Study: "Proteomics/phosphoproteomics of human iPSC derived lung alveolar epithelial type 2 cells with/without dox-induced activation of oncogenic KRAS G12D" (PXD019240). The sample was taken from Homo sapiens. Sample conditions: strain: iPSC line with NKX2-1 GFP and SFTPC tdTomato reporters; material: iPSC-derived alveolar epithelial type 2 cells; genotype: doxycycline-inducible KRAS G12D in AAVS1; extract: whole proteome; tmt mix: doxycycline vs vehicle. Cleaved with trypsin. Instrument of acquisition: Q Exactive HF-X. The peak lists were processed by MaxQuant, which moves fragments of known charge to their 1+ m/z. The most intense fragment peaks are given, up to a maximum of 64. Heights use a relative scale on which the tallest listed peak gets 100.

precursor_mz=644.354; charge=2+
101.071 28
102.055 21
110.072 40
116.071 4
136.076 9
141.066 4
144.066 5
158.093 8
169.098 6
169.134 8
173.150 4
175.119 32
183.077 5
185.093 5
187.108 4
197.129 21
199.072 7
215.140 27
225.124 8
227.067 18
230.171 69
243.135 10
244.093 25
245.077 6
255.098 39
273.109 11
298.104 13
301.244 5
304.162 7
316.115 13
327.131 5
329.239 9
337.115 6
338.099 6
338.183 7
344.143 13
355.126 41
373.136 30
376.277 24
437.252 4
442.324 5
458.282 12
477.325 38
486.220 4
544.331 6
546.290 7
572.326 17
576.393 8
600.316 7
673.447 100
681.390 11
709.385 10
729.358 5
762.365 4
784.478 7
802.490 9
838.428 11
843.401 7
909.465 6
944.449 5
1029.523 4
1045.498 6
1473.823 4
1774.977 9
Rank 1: EDQLEPVTK[TMT6plex]
Probability correct: 99%
Modifications: a TMT 6/10/11-plex tag on K9; Chemical formula: C53[13C]4H95N12[15N]O20; Cleavages seen: 7 of 8; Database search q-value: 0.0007; Source protein: Helicase ARIP4 (RAD54L2, Q9Y4B4); Precursor neutral mass: 1286.693 Da
What each peak is: 376.277 [y1 +K[TMT6plex]], 477.325 [y2 +T], 576.393 [y3 +V], 673.447 [y4 +P], 802.490 [y5 +E], 245.077 [b2 +ED], 373.136 [b3 +Q], 486.220 [b4 +L], 784.478 [y5-H2O], 227.067 [b2-H2O], 355.126 [b3-H2O], 102.055 [a1], 101.071 [immonium Q], 230.171 [tag ion]